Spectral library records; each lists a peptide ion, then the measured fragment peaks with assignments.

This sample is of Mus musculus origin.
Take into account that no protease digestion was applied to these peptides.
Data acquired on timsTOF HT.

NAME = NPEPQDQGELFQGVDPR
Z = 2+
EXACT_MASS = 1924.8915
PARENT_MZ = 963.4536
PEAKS
• 212.100 [14] (b2)
• 226.113 [9]
• 272.170 [78] (y2)
• 272.180 [26]
• 283.106 [9]
• 305.119 [5]
• 324.116 [13] (b3-NH3)
• 341.149 [100] (b3)
• 342.140 [6]
• 387.200 [10] (y3)
• 388.203 [15]
• 421.194 [7]
• 461.198 [7]
• 469.201 [11] (PQDQ internal)
• 486.270 [7] (y4)
• 486.283 [7]
• 543.284 [15] (y5)
• 543.300 [6]
• 544.294 [15]
• 545.289 [5]
• 566.255 [7] (b5)
• 568.269 [8]
• 574.270 [13]
• 575.209 [6]
• 584.279 [8]
• 610.015 [8]
• 620.230 [9]
• 651.736 [10]
• 671.355 [22] (y6)
• 672.305 [11] (y12-NH3 2+)
• 672.373 [7]
• 681.271 [7] (b6)
• 682.284 [14]
• 728.844 [11]
• 741.328 [5]
• 743.627 [5]
• 757.717 [5]
• 766.300 [6]
• 779.388 [8]
• 792.334 [7]
• 793.375 [9]
• 793.386 [36] (y14 2+)
• 793.886 [40] (y14 2+ M+1)
• 793.899 [5]
• 796.787 [6]
• 811.339 [6]
• 815.408 [10]
• 817.379 [9]
• 818.410 [8] (y7)
• 818.430 [5]
• 821.427 [8]
• 843.050 [16]
• 849.352 [6] (b8-NH3)
• 857.905 [26] (y15 2+)
• 858.394 [17]
• 868.369 [6]
• 873.201 [7]
• 880.397 [5]
• 881.366 [9]
• 881.962 [10]
• 897.926 [8] (y16-NH3 2+)
• 906.434 [32] (y16 2+)
• 914.510 [10]
• 919.615 [7]
• 931.492 [10] (y8)
• 932.482 [8]
• 934.407 [5]
• 935.375 [12]
• 938.287 [10]
• 938.416 [9]
• 942.434 [9]
• 942.723 [7]
• 946.472 [8]
• 947.184 [15]
• 947.427 [14]
• 948.653 [8]
• 953.410 [6]
• 953.836 [9]
• 954.445 [10] (parent-H2O 2+)
• 954.457 [10]
• 954.470 [16]
• 954.940 [22] (parent-NH3 2+)
• 954.960 [29]
• 955.445 [68]
• 960.036 [10]
• 960.846 [11]
• 968.876 [7]
• 977.390 [5] (b9-H2O)
• 998.429 [5]
• 1060.537 [8] (y9)
• 1118.557 [9]
• 1118.570 [9]
• 1122.175 [21]
• 1149.107 [5]
• 1188.193 [6]
• 1246.662 [6]
• 1488.711 [5] (y13)
• 1585.744 [6] (y14)
• 1586.757 [11] (y14 M+1)
• 1657.686 [5]
How sure: 0.99